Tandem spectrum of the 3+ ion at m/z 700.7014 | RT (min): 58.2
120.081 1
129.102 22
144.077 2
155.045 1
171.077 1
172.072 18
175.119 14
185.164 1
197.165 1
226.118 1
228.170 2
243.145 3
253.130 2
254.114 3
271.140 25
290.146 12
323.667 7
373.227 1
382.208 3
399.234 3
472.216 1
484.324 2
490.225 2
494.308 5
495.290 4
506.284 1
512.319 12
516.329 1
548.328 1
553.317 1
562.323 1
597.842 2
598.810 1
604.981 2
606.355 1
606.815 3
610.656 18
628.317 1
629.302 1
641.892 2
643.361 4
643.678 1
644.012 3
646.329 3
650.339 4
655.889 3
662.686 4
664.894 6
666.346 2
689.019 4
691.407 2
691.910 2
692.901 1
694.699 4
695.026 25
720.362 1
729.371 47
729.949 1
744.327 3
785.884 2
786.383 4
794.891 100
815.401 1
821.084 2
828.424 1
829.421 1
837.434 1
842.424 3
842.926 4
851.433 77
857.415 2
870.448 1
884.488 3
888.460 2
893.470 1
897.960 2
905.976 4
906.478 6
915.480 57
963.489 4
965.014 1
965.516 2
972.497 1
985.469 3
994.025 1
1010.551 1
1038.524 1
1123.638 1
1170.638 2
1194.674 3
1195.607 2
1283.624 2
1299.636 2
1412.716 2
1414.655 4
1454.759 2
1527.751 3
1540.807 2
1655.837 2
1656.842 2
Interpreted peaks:
175.12,y1 +R
290.15,y2 +D
490.23,y4 +AE
646.33,y5 +R
323.67,y5^2+
606.82,y10^2+
650.34,y11^2+ +S
729.37,y13^2+ +GT
794.89,y14^2+ +M
851.43,y15^2+ +I
915.48,y16^2+ +K
610.66,y16^3+
965.01,y17^2+ +V
643.68,y17^3+
662.69,y18^3+ +G
172.07,b2 +NG
271.14,b3 +V
399.23,b4 +K
512.32,b5 +I
643.36,b6 +M
888.46,b9 +GTS
1454.76,b14
905.98,b17^2+ +RAE
963.49,b18^2+ +D
472.22,y4-H2O
628.32,y5-H2O
629.30,y5-NH3
744.33,y6-NH3
857.42,y7-NH3
985.47,y8-NH3
1195.61,y10-NH3
720.36,y13-H2O^2+
785.88,y14-H2O^2+
786.38,y14-NH3^2+
842.42,y15-H2O^2+
842.93,y15-NH3^2+
906.48,y16-H2O^2+
155.05,b2-NH3
253.13,b3-H2O
254.11,b3-NH3
382.21,b4-NH3
494.31,b5-H2O
495.29,b5-NH3
870.45,b9-H2O
144.08,a2
243.15,a3
484.32,a5
694.70,precursor-H2O^3+
695.03,precursor-NH3^3+
228.17,internal VK
373.23,internal KIM
644.01,y17^3+ M+1
965.52,y17^2+ M+1
Best match: NGVKIMGTSPLQIDRAEDR
Confidence: almost certain, 99%
Other contenders: n/a
Modified residues: none
Elemental formula: C87H150N28O30S
Error: +1.4 ppm
Share of listed intensity explained: 83%
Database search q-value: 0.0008
Source protein: Carbamoyl-phosphate synthase [ammonia], mitochondrial (CPS1, P31327)
Protein positions: 1071-1089
Measured neutral mass: 2099.082 Da
Order not shown by the fragments: G7-T8, P10-D14, A16-E17

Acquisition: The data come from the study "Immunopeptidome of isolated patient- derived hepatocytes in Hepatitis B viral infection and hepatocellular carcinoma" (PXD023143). Source organism: Homo sapiens. The sample: extract: HLA-I bound peptides (immunoprecipitation). The experiment did not involve protease digestion of the sample. Data were collected with HCD fragmentation on Orbitrap Fusion Lumos.